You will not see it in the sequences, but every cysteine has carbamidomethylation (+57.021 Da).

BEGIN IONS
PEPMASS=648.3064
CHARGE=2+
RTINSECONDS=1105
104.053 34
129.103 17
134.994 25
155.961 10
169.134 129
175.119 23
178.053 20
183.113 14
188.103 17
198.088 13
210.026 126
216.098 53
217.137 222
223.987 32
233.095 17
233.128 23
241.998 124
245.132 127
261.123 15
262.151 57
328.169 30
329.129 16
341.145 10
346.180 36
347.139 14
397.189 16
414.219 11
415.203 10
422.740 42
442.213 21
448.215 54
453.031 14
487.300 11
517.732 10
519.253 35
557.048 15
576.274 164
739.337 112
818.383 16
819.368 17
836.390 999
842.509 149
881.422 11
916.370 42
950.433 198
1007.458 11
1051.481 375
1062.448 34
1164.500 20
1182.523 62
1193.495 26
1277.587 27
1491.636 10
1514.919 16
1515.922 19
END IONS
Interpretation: IMTNPYGAGESR
ID confidence: 0.99
Modifications: none | Precursor mass error: +0.5 ppm | Share of listed intensity explained: 74% | Cleavages seen: 10 of 11 | Protein match: CBS domain containing protein (ACA1_077280, L8GM13) | Position in protein: 72-83 | Protein's organism: Acanthamoeba castellanii | Observed mass: 1294.598 Da | Residues the ladder does not order: G9-E10
Ion assignments:
immonium M	104.053
y(1)+	175.119
TN-CO internal	188.103
TN-H2O internal	198.088
TN internal	216.098
a(2)+	217.137
MT internal	233.095
PY-CO internal	233.128
b(2)+	245.132
PY internal	261.123
y(2)+	262.151
b(3)-H2O+	328.169
MTN-H2O internal	329.129
b(3)+	346.180
MTN internal	347.139
b(4)-H2O+	442.213
y(4)+	448.215
y(10)-NH3++	517.732
y(5)+	519.253
y(6)+	576.274
y(7)+	739.337
y(8)-H2O+	818.383
y(8)-NH3+	819.368
y(8)+	836.390
y(9)+	950.433
y(10)+	1051.481
y(11)+	1182.523

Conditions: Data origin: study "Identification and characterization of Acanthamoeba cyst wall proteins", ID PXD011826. The analysed material came from Acanthamoeba castellanii str. Neff. Conditions of this sample: strain: Neff; material: purified mature cyst walls. Digested with trypsin.